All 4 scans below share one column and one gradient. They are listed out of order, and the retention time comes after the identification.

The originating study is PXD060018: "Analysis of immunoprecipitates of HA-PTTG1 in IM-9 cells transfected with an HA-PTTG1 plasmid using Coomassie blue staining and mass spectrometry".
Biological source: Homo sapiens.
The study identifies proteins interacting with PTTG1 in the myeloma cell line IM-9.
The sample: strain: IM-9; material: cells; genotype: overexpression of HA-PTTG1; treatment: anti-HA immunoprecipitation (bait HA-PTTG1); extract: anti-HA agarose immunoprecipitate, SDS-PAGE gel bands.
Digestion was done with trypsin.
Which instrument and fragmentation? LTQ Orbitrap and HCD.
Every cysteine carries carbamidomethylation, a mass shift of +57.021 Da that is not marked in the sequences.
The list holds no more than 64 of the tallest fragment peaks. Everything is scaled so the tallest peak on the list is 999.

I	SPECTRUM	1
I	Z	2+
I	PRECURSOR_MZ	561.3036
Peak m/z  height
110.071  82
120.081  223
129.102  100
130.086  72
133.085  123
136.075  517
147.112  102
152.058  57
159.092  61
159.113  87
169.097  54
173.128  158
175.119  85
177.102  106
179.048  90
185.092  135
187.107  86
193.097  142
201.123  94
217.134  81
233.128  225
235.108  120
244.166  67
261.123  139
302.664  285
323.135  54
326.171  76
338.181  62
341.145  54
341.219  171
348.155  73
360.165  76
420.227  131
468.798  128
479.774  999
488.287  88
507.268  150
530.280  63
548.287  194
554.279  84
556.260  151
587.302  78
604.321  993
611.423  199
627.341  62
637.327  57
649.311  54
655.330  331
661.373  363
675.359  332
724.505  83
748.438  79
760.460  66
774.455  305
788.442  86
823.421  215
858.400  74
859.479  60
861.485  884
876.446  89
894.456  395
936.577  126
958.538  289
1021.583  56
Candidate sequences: {"YPSLLQCLK": "99%"}
Marked peaks: 129.102: y1-H2O+, 130.086: y1-NH3+, 136.075: imm. Y, 147.112: y1+, 233.128: a2+, 261.123: b2+, 348.155: b3+, 420.227: y3+, 479.774: y8++, 548.287: y4+, 661.373: y5+, 774.455: y6+, 861.485: y7+, 958.538: y8+
Elution time: 67.8 minutes

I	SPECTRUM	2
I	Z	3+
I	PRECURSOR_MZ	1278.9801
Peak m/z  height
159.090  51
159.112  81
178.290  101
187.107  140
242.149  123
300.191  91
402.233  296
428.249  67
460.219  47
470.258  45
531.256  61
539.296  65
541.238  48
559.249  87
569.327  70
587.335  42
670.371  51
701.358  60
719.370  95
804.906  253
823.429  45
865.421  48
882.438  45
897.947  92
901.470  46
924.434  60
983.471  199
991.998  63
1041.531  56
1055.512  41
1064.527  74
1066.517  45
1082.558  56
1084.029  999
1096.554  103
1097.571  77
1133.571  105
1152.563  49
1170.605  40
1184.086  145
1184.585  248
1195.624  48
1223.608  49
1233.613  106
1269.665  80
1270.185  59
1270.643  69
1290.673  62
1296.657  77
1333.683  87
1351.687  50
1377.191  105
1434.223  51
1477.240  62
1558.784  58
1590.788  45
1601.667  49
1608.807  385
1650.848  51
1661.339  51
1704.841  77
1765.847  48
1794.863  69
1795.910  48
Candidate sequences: {"SVLQSGFYSLSSLVTVPSSTWPSQTVICNVAHPASK": "99%"}
Marked peaks: 159.090: imm. W, 159.112: a2+, 187.107: b2+, 242.149: int LQ, 300.191: b3+, 402.233: y4+, 428.249: b4+, 539.296: y5+, 559.249: int PSSTW, 701.358: b7-H2O+, 719.370: b7+, 804.906: y15++, 823.429: y8+, 865.421: b8-NH3+, 882.438: b8+, 897.947: y16++, 983.471: y9+, 991.998: y18++, 1064.527: b10-H2O+, 1082.558: b10+, 1084.029: y20++, 1096.554: y10+, 1133.571: y21++, 1152.563: b11-NH3+, 1184.086: y22++, 1184.585: y22++ iso1, 1195.624: y11+, 1233.613: y23++, 1296.657: y12+, 1333.683: y25++, 1351.687: b13-H2O+, 1377.191: y26++, 1477.240: y28++, 1558.784: y29++, 1590.788: y15-H2O+, 1608.807: y15+, 1650.848: b16-H2O+, 1794.863: y16+
Elution time: 120.0 minutes

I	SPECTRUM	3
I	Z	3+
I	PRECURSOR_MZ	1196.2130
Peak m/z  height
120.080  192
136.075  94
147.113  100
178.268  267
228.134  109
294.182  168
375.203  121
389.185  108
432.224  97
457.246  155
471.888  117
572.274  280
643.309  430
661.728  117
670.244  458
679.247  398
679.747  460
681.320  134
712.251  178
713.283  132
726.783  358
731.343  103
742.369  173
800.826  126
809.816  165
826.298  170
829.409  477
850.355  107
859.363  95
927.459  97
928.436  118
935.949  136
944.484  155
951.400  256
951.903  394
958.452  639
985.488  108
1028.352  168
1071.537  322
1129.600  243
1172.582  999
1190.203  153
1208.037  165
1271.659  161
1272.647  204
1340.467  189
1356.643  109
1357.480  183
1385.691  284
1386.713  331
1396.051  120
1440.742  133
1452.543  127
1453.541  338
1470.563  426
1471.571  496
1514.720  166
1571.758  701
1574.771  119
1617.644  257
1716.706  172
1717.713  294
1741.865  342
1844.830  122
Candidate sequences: {"HDSEQDNSDNNTIFVQGLGENVTIESVADYFK isolated at M+1": "90%"}
Marked peaks: 120.080: imm. F, 136.075: imm. Y, 147.113: y1+, 228.134: int VQ, 294.182: y2+, 375.203: int FVQ, 432.224: int FVQG, 457.246: y3+, 572.274: y4+, 643.309: y5+, 670.244: b12-H2O++, 679.247: b12++, 679.747: b12++ iso1, 712.251: b6+, 726.783: b13-H2O++, 742.369: y6+, 826.298: b7+, 829.409: y7+, 850.355: b15-NH3++, 951.400: b17++, 951.903: b17++ iso1, 958.452: y8+, 1028.352: b9+, 1071.537: y9+, 1172.582: y10+, 1190.203: p-NH3+++, 1271.659: y11+, 1340.467: b12-NH3+, 1357.480: b12+, 1385.691: y12+, 1452.543: b13-H2O+, 1453.541: b13-NH3+, 1470.563: b13+, 1471.571: b13+ iso1, 1514.720: y13+, 1571.758: y14+, 1617.644: b14+, 1716.706: b15+, 1717.713: b15+ iso1, 1741.865: y16+
Elution time: 125.6 minutes

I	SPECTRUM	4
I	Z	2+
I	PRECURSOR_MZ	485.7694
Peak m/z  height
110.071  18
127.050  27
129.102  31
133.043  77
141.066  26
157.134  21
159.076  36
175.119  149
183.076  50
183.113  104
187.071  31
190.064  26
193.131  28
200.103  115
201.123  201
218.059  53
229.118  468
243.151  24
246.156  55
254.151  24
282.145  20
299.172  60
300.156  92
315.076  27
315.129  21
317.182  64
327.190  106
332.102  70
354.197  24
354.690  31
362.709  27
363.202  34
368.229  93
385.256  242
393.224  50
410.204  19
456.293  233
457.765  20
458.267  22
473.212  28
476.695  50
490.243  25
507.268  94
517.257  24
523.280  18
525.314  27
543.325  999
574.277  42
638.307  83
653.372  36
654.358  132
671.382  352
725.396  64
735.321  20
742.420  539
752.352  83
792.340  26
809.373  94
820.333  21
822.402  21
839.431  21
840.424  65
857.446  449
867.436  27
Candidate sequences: {"LDAQSAPLR": "99%"}
Marked peaks: 141.066: int SA-H2O, 159.076: int SA, 175.119: y1+, 187.071: int DA, 200.103: int AQ, 201.123: a2+, 229.118: b2+, 282.145: b3-H2O+, 300.156: b3+, 315.129: int DAQ, 327.190: y6-H2O++, 362.709: y7-H2O++, 363.202: y7-NH3++, 368.229: y3-NH3+, 385.256: y3+, 410.204: b4-H2O+, 456.293: y4+, 525.314: y5-H2O+, 543.325: y5+, 653.372: y6-H2O+, 654.358: y6-NH3+, 671.382: y6+, 725.396: y7-NH3+, 742.420: y7+, 839.431: y8-H2O+, 840.424: y8-NH3+, 857.446: y8+
Elution time: 17.2 minutes